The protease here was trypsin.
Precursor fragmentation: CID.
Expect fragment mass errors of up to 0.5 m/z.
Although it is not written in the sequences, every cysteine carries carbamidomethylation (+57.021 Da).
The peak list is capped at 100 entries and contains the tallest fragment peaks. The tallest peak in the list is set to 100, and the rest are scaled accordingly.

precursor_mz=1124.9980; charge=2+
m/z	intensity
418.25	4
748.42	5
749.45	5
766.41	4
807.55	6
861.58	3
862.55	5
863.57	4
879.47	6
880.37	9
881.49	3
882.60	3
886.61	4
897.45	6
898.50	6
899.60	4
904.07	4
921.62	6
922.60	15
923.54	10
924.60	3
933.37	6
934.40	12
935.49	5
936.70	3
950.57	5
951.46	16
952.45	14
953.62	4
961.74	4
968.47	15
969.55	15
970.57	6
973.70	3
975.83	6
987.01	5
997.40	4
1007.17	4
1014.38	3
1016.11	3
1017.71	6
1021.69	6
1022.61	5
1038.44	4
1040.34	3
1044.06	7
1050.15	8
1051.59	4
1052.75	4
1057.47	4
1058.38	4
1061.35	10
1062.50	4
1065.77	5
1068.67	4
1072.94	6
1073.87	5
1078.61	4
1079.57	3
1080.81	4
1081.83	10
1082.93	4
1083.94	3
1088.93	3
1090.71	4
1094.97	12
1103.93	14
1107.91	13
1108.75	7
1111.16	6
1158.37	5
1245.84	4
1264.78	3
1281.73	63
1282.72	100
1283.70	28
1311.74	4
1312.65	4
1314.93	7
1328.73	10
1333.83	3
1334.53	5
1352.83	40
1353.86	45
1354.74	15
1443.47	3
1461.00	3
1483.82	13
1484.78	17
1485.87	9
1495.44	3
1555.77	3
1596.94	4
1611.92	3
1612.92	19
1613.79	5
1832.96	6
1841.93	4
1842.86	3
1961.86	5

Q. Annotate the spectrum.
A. y3 +ENR at 418.25, y6 +EFI at 807.55, y7 +D at 922.60, y8 +V at 1021.69, y10 +PY at 1281.73, y11 +A at 1352.83, y12 +M at 1483.82, y13 +Q at 1611.92, b6 at 766.41, b7 +M at 897.45, b8 +A at 968.47, y10-NH3 at 1264.78, b6-H2O at 748.42, b6-NH3 at 749.45, b7-H2O at 879.47, b7-NH3 at 880.37, b8-H2O at 950.57, b8-NH3 at 951.46, b7-NH3 13C at 881.49, y7 13C at 923.54

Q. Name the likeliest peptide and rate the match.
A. NYMTQQMAPYVDEFIENR
Reliability: 90%